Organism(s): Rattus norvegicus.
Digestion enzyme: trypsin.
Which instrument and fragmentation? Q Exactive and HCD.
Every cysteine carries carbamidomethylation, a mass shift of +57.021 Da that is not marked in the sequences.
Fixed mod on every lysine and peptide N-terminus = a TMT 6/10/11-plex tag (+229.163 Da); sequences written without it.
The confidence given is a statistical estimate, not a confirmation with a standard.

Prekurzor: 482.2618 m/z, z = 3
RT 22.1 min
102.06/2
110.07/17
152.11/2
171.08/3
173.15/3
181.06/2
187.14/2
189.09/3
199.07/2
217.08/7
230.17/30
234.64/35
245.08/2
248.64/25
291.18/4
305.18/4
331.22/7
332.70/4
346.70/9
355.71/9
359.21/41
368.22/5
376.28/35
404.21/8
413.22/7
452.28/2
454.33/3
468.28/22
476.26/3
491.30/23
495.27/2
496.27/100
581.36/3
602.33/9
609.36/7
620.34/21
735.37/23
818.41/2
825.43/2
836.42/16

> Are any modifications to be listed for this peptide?
No modification to report.

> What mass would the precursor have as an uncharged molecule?
Taking the proton mass 1.00728 off the m/z and then multiplying by 3 gives 1443.764 Da.

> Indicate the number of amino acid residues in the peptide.
A total of 8 residues.

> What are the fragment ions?
* 376.28 = y1
* 491.30 = y2
* 620.34 = y3
* 735.37 = y4
* 836.42 = y5
* 359.21 = b1
* 496.27 = b2
* 248.64 = b2++
* 609.36 = b3
* 305.18 = b3++
* 355.71 = b4++
* 825.43 = b5
* 413.22 = b5++
* 602.33 = y3-H2O
* 818.41 = y5-H2O
* 346.70 = b4-H2O++
* 404.21 = b5-H2O++
* 331.22 = a1
* 468.28 = a2
* 581.36 = a3
* 476.26 = parent-H2O+++
* 189.09 = int(TD-CO)
* 199.07 = int(TD-H2O)
* 217.08 = int(TD)
* 245.08 = int(DE)
* 102.06 = immonium E
* 110.07 = immonium H
* 230.17 = whole tag

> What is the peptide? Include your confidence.
EHLTDEDK (confident)

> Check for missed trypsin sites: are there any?
None were missed.

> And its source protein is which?
Plastin 1 (Pls1, A0A0G2QC04), residues 581 to 588; it is shared, with other genes numbering 1.